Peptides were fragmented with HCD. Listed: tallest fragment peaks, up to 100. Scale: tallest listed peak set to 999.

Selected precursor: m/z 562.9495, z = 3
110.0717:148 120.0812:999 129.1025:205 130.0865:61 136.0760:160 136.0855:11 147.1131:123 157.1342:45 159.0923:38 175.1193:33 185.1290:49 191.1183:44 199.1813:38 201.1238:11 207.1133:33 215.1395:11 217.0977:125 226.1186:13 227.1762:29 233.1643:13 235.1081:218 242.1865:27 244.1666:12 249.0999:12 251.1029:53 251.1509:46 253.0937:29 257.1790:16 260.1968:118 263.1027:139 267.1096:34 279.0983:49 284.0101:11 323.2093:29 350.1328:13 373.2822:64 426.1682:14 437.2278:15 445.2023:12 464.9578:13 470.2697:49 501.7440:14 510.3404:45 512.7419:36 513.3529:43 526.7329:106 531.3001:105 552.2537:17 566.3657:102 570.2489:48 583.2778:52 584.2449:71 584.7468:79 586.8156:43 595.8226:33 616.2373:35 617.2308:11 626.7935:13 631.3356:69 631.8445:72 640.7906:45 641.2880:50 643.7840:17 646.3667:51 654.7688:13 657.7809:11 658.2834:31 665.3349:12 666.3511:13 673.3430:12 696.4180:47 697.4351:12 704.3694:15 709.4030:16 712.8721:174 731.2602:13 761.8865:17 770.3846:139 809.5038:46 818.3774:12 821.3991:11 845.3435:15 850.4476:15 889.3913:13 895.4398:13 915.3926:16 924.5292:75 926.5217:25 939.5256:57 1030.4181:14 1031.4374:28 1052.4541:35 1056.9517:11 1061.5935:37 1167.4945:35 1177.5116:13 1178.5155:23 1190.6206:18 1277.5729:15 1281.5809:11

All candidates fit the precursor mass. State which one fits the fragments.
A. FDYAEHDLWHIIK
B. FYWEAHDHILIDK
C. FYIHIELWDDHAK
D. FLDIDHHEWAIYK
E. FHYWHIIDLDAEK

Answer: A (FDYAEHDLWHIIK).

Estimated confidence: 99%
Marked peaks: H immonium at 110.0717, F immonium at 120.0812, y1-18 at 129.1025, y1-17 at 130.0865, Y immonium at 136.0760, y1 at 147.1131, W immonium at 159.0923, II-28 internal at 199.1813, II internal at 227.1762, a2 at 235.1081, y2-18 at 242.1865, EH-18 internal at 249.0999, DY-28 internal at 251.1029, HI internal at 251.1509, HD internal at 253.0937, y2 at 260.1968, b2 at 263.1027, EH internal at 267.1096, DY internal at 279.0983, DYA internal at 350.1328, y3 at 373.2822, b3 at 426.1682, LWH internal at 437.2278, y4 at 510.3404, y8(2+) at 531.3001, HDLW internal at 552.2537, y9-18(2+) at 586.8156, y9(2+) at 595.8226, y10(2+) at 631.3356, b10(2+) at 657.7809, y5 at 696.4180, y11(2+) at 712.8721, y12(2+) at 770.3846, y6 at 809.5038, y7 at 924.5292, y8 at 1061.5935, b9 at 1177.5116, y9 at 1190.6206